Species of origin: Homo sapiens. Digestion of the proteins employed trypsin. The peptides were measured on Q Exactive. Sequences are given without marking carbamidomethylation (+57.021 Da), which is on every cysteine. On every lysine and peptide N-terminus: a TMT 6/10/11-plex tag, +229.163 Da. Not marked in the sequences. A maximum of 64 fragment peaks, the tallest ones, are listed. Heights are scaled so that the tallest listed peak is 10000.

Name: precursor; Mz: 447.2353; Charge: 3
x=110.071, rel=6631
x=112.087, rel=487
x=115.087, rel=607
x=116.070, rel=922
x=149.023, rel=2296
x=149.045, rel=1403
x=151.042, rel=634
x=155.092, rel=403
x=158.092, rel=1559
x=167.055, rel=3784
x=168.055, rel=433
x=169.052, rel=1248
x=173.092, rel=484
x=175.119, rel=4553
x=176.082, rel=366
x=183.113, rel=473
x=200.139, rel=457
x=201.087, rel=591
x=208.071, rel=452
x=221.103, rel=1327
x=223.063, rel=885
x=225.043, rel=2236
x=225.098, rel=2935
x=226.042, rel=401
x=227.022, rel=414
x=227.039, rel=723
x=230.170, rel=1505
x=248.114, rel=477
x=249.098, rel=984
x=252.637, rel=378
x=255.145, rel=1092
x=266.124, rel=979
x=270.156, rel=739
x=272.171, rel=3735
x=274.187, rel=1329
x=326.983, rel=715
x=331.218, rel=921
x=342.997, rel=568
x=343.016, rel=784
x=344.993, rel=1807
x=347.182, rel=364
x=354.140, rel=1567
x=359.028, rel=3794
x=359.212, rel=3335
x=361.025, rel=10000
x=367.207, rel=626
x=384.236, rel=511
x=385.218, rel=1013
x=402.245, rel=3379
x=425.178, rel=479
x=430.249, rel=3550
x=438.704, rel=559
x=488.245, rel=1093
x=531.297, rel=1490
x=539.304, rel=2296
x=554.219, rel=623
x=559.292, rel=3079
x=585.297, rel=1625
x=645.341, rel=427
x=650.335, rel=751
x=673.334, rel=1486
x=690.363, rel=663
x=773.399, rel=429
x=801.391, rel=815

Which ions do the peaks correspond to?
- 175.119: y1 +R
- 274.187: y2 +V
- 402.245: y3 +Q
- 539.304: y4 +H
- 270.156: y4++
- 359.212: b1 +E
- 430.249: b2 +A
- 559.292: b3 +E
- 673.334: b4 +N
- 801.391: b5 +Q
- 158.092: y1-NH3
- 384.236: y3-H2O
- 385.218: y3-NH3
- 650.335: y5-NH3
- 331.218: a1
- 531.297: a3
- 645.341: a4
- 773.399: a5
- 110.071: immonium H
- 112.087: immonium R-NH3
- 230.170: cleaved tag

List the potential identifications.
EAENQHQVR [0.99]

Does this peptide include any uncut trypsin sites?
Missed cleavages: none.

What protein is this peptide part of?
Long-chain fatty acid transport protein 4 (SLC27A4, Q6P1M0), residues 348 to 356.

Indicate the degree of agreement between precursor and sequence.
Taking 447.2354 as the calculated m/z, the error equals -0.2 ppm.

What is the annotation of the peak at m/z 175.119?
m/z: 175.119 | Ion: y1 | Description: the last residue (R), charge 1+